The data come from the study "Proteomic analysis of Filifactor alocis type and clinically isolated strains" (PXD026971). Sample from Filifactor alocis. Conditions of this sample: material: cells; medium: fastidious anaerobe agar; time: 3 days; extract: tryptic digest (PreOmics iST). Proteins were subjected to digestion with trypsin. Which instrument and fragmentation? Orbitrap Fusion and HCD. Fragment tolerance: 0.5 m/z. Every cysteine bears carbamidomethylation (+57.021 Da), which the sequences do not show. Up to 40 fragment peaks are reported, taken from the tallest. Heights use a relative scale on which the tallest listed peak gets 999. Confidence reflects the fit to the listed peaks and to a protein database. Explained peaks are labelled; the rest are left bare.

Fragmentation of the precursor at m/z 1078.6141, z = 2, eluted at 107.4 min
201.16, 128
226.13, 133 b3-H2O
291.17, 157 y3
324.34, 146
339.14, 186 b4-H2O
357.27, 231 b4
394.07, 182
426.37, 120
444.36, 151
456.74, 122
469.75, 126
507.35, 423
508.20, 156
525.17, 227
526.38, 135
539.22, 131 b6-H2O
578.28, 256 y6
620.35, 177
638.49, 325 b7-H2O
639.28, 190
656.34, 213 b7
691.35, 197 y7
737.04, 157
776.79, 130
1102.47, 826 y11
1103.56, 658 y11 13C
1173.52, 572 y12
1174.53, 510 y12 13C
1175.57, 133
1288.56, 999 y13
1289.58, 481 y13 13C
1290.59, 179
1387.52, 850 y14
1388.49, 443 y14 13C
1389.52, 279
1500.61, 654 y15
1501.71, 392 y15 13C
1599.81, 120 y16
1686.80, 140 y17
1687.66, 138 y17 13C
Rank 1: GVSLISVIVDAPTNVISSLSGK (confidence 0.99)
Modified residues: none; Precursor error: +1.7 ppm; Explained intensity: 73%; Cleavages seen: 11 of 21; From protein: Iron-only hydrogenase system regulator (HMPREF0389_01135, D6GSP8); Species: Filifactor alocis; Neutral mass: 2155.214 Da